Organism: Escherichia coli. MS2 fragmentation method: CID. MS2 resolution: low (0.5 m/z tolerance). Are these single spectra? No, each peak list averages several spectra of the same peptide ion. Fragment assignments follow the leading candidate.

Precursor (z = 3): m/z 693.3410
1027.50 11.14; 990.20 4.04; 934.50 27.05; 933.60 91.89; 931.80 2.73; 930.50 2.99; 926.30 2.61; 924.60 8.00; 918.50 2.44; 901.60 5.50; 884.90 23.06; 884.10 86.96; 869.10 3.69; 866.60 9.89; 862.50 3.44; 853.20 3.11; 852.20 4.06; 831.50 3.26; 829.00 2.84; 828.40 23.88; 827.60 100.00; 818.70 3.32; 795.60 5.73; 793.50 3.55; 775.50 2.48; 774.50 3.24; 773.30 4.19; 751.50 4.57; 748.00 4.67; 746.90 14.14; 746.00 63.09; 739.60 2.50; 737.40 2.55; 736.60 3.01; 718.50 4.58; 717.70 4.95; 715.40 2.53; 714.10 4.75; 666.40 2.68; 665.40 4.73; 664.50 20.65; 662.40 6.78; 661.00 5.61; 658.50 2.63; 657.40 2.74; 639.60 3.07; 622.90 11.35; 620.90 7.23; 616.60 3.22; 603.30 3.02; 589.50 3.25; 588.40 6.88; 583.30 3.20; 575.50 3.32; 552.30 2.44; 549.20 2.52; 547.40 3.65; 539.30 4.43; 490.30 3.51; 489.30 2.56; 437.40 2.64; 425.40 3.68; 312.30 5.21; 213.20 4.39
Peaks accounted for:
b2 213.20
b4 425.40
y9++ 547.40
b5 588.40
b5 M+1 589.50
y10++ 620.90
y15+++ 622.90
y11++ 664.50
y12++ 746.00
b6 751.50
y13++ 827.60
y14++ 884.10
y15-H2O++ 924.60
y8 930.50
y15++ 933.60
y16++ 990.20
Proposed sequence: VLVLYYSM(+15.99)YGHIETM(+15.99)AR
Confidence: confident, 99%
Mods: oxidation on M8 and oxidation on M15
Monoisotopic mass: 2077.0013 Da
Intensity explained: 62%
Bond coverage: 9 of 16
Order not shown by the fragments: G10-R17